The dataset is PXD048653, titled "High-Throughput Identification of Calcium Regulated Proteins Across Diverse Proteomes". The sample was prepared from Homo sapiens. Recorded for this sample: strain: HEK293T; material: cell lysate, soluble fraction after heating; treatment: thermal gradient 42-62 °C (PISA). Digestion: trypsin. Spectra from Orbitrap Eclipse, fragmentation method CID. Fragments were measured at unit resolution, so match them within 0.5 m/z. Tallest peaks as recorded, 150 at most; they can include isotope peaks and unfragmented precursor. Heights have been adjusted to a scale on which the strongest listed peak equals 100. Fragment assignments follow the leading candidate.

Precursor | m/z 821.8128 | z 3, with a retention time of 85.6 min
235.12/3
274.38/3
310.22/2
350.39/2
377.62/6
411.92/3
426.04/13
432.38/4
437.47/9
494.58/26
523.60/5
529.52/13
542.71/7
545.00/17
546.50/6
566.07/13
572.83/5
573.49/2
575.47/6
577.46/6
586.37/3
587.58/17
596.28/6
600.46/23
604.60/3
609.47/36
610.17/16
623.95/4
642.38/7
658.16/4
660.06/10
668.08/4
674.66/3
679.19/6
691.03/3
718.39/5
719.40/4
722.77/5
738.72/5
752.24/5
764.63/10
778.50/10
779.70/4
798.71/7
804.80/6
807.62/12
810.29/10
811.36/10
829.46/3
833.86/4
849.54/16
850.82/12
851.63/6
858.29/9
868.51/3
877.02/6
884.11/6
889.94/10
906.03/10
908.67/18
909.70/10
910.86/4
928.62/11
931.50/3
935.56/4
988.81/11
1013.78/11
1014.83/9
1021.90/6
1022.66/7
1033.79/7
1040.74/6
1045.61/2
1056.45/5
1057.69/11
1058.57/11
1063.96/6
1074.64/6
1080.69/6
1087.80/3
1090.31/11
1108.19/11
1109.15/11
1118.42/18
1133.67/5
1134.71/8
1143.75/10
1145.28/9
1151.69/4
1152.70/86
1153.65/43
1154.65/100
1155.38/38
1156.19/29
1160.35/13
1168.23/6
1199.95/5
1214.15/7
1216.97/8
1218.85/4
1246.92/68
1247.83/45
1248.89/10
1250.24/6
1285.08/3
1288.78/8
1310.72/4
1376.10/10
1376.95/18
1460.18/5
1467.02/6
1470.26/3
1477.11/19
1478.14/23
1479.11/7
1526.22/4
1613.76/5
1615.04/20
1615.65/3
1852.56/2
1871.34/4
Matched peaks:
274.38	y2 +VR
437.47	y3 +Y
908.67	y8
1021.90	y9 +L
575.47	y10^2 +Q
1246.92	y11 +P
623.95	y11^2
1376.10	y12 +E
1477.11	y13 +T
807.62	y14^2 +H
850.82	b2 +[TMTpro]-K[TMTpro]I
426.04	b2^2
494.58	b3^2 +H
545.00	b4^2 +T
609.47	b5^2 +E
658.16	b6^2 +P
778.50	b8^2 +QL
1145.28	b15^2
1199.95	b5-H2O
851.63	b2+i
909.70	y8+i
1247.83	y11+i
Rank 1: [TMTpro]-K[TMTpro]IHTEPQLSAALEYVR
P(correct): 99%
PTMs: a TMTpro tag on the N-terminus and a TMTpro tag on K1 | Monoisotopic mass: 2462.4142 Da | Protein's organism: Homo sapiens